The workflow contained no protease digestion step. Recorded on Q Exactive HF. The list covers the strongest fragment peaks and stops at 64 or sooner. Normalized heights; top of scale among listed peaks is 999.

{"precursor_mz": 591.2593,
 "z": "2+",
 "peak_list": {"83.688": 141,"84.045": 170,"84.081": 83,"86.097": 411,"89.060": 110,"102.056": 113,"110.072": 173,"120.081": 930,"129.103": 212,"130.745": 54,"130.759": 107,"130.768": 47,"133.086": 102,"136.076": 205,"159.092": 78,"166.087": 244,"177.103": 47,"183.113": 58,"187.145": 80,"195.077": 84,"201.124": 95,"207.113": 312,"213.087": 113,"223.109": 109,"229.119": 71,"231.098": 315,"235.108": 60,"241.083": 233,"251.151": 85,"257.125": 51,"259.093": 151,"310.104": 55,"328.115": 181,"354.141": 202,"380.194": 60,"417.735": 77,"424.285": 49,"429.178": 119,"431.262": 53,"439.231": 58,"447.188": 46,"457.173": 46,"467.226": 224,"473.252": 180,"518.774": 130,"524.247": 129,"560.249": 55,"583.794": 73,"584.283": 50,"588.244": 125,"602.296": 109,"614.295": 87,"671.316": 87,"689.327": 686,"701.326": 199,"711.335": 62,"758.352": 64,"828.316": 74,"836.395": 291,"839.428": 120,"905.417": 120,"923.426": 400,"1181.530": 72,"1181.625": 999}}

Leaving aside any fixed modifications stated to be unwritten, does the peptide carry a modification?
No, nothing to report.

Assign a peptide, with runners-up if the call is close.
EESFSEHLGF
Estimated probability: 99%
Alternative assignments: n/a

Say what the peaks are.
166.087 = y1+, 223.109 = y2+, 473.252 = y4+, 602.296 = y5+, 689.327 = y6+, 836.395 = y7+, 923.426 = y8+, 259.093 = b2+, 584.283 = y5-H2O+, 671.316 = y6-H2O+, 905.417 = y8-H2O+, 241.083 = b2-H2O+, 328.115 = b3-H2O+, 828.316 = b7-H2O+, 102.056 = a1+, 231.098 = a2+, 207.113 = int. SF-CO, 235.108 = int. SF, 251.151 = int. HL, 354.141 = int. SEH, 380.194 = int. EHL, 467.226 = int. SEHL, 84.045 = imm. E-H2O, 86.097 = imm. L/I, 110.072 = imm. H, 120.081 = imm. F

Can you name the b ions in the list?
b2.

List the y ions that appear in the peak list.
y1, y2, y4, y5, y6, y7 and y8.